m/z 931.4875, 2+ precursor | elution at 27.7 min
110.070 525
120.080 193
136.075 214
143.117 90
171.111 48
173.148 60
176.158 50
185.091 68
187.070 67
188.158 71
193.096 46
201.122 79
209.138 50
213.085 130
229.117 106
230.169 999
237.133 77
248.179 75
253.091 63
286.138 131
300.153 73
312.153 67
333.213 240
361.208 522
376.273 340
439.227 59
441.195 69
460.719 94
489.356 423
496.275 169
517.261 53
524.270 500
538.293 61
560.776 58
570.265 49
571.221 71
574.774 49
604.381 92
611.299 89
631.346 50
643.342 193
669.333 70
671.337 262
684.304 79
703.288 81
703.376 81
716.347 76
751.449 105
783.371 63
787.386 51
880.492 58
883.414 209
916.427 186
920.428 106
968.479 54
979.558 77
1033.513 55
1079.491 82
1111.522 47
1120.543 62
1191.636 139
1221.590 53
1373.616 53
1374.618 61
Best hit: [TMT6plex]-MYFPDVEFDIK[TMT6plex] - confident
PTMs: a TMT 6/10/11-plex tag on the N-terminus and a TMT 6/10/11-plex tag on K11; Calculated mass: 1860.9738 Da; Matched intensity: 64%; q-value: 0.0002; Observed mass: 1860.960 Da
Peak labels: 120.080 is imm. F, 136.075 is imm. Y, 185.091 is int(PD-CO), 201.122 is int(VE-CO), 213.085 is int(PD), 229.117 is int(VE), 230.169 is intact tag, 312.153 is int(PDV), 333.213 is a1, 361.208 is b1, 376.273 is y1, 441.195 is int(PDVE), 489.356 is y2, 496.275 is a2, 524.270 is b2, 604.381 is y3, 643.342 is a3, 671.337 is b3, 703.288 is int(PDVEFD), 751.449 is y4, 880.492 is y5, 883.414 is b5, 979.558 is y6, 1111.522 is b7, 1191.636 is y8, 1373.616 is b9, 1374.618 is b9 M+1

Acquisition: The digestion used trypsin. Fragmentation technique: HCD.